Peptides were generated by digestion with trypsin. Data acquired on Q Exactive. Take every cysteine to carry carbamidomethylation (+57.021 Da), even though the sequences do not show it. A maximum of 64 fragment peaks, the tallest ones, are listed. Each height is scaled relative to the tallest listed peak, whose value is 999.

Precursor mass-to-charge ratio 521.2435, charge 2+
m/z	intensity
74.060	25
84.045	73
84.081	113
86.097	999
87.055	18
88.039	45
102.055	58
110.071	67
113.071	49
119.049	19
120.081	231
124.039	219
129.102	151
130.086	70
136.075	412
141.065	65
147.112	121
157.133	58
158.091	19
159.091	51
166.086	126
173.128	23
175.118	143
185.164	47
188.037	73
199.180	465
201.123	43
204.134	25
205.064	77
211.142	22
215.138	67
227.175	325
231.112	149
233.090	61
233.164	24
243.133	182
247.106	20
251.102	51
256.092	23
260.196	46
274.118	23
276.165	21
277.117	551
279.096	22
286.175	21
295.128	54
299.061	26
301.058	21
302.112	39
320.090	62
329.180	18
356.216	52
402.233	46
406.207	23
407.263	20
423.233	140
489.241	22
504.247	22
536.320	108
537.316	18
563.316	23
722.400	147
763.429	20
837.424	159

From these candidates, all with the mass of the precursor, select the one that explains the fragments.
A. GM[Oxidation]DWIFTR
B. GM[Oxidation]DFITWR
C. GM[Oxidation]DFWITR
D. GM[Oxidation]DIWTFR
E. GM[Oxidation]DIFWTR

GM[Oxidation]DWIFTR, option A. Totals of matched b and y ions: 8 for A, 5 for B, 6 for C, 6 for D and 6 for E.

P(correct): 0.99
Annotated peaks:
mz,ion
74.060,imm T
86.097,imm L/I
88.039,imm D
120.081,imm F
141.065,b2-CH4SO
158.091,y1-NH3
159.091,imm W
175.118,y1
205.064,b2
256.092,b3-CH4SO
276.165,y2
320.090,b3
406.207,y3-NH3
423.233,y3
489.241,precursor-CH4SO 2+
536.320,y4
722.400,y5
837.424,y6